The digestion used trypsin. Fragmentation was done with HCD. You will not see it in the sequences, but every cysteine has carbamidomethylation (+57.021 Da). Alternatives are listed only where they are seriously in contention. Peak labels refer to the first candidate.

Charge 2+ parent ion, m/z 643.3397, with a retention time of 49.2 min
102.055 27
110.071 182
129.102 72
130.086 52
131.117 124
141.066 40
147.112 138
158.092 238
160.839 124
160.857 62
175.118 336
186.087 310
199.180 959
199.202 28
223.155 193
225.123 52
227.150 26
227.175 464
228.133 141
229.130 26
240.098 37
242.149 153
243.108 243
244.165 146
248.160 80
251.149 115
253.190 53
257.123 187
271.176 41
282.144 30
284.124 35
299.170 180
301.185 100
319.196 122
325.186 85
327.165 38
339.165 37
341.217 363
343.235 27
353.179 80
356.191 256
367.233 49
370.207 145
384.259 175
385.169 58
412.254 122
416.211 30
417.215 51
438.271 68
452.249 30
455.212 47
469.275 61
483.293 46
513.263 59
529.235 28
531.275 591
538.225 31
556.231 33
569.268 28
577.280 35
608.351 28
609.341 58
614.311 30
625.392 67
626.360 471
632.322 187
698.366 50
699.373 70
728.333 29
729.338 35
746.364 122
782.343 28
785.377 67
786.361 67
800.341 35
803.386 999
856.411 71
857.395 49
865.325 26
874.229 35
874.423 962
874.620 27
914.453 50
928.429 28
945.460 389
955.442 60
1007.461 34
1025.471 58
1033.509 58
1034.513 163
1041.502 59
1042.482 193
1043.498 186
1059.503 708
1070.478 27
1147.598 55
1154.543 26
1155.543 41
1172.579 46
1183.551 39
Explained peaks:
| m/z | ion |
|---|---|
| 147.112 | y1 |
| 248.160 | y2 |
| 319.196 | y3 |
| 531.275 | y5 |
| 632.322 | y6 |
| 746.364 | y7 |
| 803.386 | y8 |
| 874.423 | y9 |
| 945.460 | y10 |
| 1059.503 | y11 |
| 1172.579 | y12 |
| 227.175 | b2 |
| 341.217 | b3 |
| 412.254 | b4 |
| 483.293 | b5 |
| 129.102 | y1-H2O |
| 130.086 | y1-NH3 |
| 301.185 | y3-H2O |
| 416.211 | y4-H2O |
| 513.263 | y5-H2O |
| 614.311 | y6-H2O |
| 729.338 | y7-NH3 |
| 785.377 | y8-H2O |
| 786.361 | y8-NH3 |
| 856.411 | y9-H2O |
| 857.395 | y9-NH3 |
| 928.429 | y10-NH3 |
| 1042.482 | y11-NH3 |
| 199.180 | a2 |
| 384.259 | a4 |
| 158.092 | int NA-CO |
| 186.087 | int NA |
| 228.133 | int LN |
| 243.108 | int AGN |
| 257.123 | int NAA |
| 284.124 | int PDA |
| 299.170 | int LNA |
| 370.207 | int LNAA |
| 385.169 | int TPDA |
Sequence: LLNAAGNTPDATK
Estimated probability: 99%
Not ruled out: none found
PTMs: none
Molecular formula: C54H92N16O20
Calculated monoisotopic mass: 1284.6674 Da
Error: -2.0 ppm
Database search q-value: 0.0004
Observed mass: 1284.665 Da
Termini: one end was not made by the enzyme
Order not shown by the fragments: P9-D10